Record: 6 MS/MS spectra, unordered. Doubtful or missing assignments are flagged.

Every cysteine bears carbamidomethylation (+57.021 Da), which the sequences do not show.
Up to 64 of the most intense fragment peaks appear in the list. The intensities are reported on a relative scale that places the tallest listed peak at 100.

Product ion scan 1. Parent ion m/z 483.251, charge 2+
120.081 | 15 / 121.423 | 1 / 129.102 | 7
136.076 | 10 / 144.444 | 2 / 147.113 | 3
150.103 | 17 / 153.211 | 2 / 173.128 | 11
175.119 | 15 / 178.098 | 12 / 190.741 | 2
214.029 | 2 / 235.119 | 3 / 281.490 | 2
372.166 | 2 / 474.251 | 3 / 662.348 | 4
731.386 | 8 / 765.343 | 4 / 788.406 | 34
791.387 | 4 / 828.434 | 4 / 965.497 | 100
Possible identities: unidentified

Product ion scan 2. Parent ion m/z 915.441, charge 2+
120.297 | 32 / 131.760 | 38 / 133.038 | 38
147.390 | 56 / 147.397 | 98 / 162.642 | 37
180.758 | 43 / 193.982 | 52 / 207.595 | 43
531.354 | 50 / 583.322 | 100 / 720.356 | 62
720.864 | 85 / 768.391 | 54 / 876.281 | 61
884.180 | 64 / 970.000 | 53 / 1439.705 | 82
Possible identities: none found

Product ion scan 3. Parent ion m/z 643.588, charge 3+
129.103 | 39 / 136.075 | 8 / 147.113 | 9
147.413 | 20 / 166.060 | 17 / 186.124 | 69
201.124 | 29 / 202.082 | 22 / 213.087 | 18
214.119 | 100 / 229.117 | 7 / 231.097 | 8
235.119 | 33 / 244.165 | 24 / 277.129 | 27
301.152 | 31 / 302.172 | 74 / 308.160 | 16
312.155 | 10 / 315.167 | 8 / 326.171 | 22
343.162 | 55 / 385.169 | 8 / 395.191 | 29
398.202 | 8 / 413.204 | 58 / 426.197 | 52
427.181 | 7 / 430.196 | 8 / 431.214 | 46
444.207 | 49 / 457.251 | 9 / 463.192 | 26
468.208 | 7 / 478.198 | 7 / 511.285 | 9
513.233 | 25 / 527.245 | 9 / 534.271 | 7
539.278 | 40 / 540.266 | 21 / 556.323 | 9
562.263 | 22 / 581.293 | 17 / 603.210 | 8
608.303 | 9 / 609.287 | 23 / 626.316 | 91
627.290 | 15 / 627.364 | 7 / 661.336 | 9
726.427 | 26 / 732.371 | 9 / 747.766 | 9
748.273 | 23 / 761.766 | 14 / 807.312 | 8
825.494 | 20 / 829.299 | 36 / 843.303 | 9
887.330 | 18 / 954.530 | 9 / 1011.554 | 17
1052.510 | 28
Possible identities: unidentified

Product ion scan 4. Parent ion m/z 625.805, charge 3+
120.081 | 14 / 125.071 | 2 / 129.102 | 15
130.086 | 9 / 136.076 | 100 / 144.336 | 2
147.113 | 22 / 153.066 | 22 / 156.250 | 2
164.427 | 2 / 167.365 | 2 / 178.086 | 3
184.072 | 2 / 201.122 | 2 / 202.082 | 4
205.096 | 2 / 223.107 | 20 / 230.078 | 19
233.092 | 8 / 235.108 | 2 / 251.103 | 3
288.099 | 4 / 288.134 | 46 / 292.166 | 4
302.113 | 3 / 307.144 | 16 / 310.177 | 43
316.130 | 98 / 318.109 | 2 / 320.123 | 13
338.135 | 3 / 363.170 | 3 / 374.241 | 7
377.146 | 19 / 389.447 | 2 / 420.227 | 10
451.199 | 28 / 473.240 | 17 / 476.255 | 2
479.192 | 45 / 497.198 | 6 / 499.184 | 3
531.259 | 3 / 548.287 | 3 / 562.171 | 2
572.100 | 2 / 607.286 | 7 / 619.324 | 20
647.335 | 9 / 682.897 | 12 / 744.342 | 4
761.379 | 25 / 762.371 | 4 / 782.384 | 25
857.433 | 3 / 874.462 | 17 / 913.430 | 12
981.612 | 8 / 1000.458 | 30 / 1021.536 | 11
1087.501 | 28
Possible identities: no peptide assigned

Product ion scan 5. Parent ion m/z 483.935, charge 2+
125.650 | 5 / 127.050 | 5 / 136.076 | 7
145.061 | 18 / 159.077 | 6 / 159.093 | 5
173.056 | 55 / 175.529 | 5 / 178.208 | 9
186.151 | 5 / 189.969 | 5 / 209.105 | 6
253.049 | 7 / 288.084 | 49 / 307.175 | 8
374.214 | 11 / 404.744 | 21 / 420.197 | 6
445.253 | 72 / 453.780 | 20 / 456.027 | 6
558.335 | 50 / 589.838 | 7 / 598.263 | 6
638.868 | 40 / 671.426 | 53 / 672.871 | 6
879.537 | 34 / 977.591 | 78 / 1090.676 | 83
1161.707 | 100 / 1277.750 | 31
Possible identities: no reliable match

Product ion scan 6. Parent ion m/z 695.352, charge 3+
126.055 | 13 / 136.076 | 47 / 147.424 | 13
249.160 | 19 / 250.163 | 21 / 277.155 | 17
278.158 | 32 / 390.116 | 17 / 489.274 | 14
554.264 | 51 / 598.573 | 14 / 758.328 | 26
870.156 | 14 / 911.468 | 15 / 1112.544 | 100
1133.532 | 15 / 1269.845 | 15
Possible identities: no confident match

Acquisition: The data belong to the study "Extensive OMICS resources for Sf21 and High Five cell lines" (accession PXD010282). The study covers Spodoptera frugiperda and Trichoplusia ni. Protein digestion was performed with trypsin. These are deconvoluted peaks, so an ion of higher charge, the precursor included, can appear at its 1+ m/z.